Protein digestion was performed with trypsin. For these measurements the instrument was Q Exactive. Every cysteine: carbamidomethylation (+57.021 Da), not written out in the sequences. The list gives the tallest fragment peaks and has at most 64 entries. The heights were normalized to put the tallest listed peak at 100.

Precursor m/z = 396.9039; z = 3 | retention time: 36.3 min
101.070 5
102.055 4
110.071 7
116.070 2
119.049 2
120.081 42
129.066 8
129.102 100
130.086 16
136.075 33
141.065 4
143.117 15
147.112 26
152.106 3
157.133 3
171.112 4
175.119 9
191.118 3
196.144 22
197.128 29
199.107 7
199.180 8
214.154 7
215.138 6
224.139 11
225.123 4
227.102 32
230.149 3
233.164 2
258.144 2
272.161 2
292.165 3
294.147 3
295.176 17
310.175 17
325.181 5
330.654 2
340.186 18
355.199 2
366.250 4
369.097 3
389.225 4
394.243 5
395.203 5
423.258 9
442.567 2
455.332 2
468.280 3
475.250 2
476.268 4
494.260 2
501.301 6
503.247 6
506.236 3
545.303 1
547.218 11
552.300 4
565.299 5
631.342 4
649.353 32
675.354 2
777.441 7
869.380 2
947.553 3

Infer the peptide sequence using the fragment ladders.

A precursor at m/z 396.9039 with charge 3+ means a neutral mass of 1187.690 Da.

We read the y series from the C-terminus, starting from water plus a proton (19.018):
y1 147.112: +128.094 = K
y2 310.175: +163.063 = Y
y3 423.258: +113.083 = L/I
y4 552.300: +129.042 = E
y5 649.353: +97.053 = P
y6 777.441: +128.088 = K
y8 947.553: +170.112 = a mass that would fit A + V, or G + L/I
Last y ion to MH+: 241.14 = a mass that would fit L/I + Q

Sequence with mass gaps: {241.14}{170.112}KPELYK. Leu and Ile weigh the same, so both are written L.

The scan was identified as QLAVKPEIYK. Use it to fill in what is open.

241.14 = QL (calculated 241.143)
170.112 = AV (calculated 170.106)
Its calculated mass is 1187.691 Da, and the precursor gives 1187.690.

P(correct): 0.99
Fragment ions:
y1-H2O 129.102
immonium Y 136.075
y5 649.353
y1 147.112
internal PEI 340.186
b3-H2O 295.176
y2 310.175
y1-NH3 130.086
b2-H2O 224.139
y3 423.258
y6 777.441
a2 214.154
internal PEIY 503.247
a1 101.070
b4-H2O 394.243
y5²⁺ 325.181
y4 552.300
y5-H2O 631.342
b2-NH3 225.123
immonium E 102.055
y6²⁺ 389.225
y8 947.553
y2-H2O 292.165
internal KPEI 468.280
internal KPE 355.199